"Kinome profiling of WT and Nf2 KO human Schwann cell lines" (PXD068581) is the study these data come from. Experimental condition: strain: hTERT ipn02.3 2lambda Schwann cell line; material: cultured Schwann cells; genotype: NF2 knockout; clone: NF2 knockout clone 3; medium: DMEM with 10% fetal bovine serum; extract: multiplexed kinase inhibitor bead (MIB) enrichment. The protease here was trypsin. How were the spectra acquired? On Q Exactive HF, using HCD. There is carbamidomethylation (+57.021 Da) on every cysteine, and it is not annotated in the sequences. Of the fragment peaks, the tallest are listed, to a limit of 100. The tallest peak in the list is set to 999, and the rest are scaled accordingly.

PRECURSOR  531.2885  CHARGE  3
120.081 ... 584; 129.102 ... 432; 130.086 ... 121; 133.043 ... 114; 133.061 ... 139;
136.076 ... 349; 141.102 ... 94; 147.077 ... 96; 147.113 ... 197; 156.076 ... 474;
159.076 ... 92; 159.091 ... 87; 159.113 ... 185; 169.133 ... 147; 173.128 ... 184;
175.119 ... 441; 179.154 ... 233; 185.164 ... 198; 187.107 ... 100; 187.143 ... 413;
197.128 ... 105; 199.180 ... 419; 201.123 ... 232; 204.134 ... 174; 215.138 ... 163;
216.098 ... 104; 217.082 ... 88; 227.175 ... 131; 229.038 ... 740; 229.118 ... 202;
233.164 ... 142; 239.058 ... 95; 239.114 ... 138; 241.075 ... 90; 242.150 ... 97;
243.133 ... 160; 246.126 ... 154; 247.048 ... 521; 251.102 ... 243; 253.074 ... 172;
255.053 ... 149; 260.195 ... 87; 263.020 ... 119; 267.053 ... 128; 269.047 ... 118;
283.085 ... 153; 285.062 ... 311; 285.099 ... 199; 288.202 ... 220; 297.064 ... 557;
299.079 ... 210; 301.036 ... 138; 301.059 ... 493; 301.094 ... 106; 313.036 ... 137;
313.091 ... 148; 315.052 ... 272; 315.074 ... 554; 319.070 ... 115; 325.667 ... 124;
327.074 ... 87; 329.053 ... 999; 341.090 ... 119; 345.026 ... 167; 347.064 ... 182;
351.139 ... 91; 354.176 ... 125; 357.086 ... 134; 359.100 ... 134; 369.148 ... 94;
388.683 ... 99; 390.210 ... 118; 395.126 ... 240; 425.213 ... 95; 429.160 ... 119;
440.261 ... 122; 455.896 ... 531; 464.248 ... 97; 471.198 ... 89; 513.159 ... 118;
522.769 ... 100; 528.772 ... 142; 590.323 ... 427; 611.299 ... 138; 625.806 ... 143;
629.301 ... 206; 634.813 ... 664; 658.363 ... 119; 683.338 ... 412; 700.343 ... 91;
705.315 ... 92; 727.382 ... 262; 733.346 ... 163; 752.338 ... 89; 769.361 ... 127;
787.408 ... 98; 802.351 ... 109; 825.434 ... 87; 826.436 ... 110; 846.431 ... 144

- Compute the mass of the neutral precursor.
  In daltons, 1590.844, from (m/z − 1.00728) × 3.

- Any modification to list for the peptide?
  No, none.

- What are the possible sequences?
  #1 LLPPDESLHSLQSR - good

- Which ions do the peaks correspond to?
  y1 (175.119), a2 (199.180), b2 (227.175), y3 (390.210), y12^3+ (455.896), y8^2+ (464.248), y9^2+ (528.772), y5 (590.323), y11-H2O^2+ (625.806), y11^2+ (634.813), y12^2+ (683.338), y6 (727.382)